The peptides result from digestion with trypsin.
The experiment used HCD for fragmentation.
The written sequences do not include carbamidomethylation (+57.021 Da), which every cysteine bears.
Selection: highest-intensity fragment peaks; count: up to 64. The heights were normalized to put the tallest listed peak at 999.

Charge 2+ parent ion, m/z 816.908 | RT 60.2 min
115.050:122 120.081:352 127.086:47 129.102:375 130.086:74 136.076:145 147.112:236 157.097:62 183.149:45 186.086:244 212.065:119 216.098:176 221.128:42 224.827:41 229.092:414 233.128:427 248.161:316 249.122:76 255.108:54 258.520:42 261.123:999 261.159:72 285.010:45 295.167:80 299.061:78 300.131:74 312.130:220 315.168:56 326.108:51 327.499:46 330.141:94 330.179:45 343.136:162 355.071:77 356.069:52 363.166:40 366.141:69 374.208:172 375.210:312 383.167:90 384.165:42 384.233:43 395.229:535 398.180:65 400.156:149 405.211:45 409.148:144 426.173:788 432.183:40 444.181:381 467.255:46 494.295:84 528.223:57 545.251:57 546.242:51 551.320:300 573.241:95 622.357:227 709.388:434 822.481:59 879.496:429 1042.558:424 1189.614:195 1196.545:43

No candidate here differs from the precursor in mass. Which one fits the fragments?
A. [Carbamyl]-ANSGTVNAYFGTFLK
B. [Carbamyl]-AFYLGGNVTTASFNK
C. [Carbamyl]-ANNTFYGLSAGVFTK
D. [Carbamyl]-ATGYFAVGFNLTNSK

[Carbamyl]-ANNTFYGLSAGVFTK, candidate C. Per candidate, the matched b and y ions number 3 for A, 3 for B, 15 for C and 3 for D.

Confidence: firm, 99%
Fragment matches: {"115.050": "b1", "120.081": "imm F", "129.102": "y1-H2O", "130.086": "y1-NH3", "136.076": "imm Y", "147.112": "y1", "157.097": "int(GV)", "212.065": "b2-NH3", "216.098": "int(NT)", "221.128": "int(TF-CO)", "229.092": "b2", "248.161": "y2", "249.122": "int(TF)", "312.130": "int(NNT-H2O)", "315.168": "int(SAGV)", "326.108": "b3-NH3", "330.141": "int(NNT)", "343.136": "b3", "363.166": "int(NTF)", "395.229": "y3", "405.211": "int(GVFT)", "426.173": "b4-H2O", "444.181": "b4", "494.295": "y4", "551.320": "y5", "573.241": "b5-H2O", "622.357": "y6", "709.388": "y7", "822.481": "y8", "879.496": "y9", "1042.558": "y10", "1189.614": "y11"}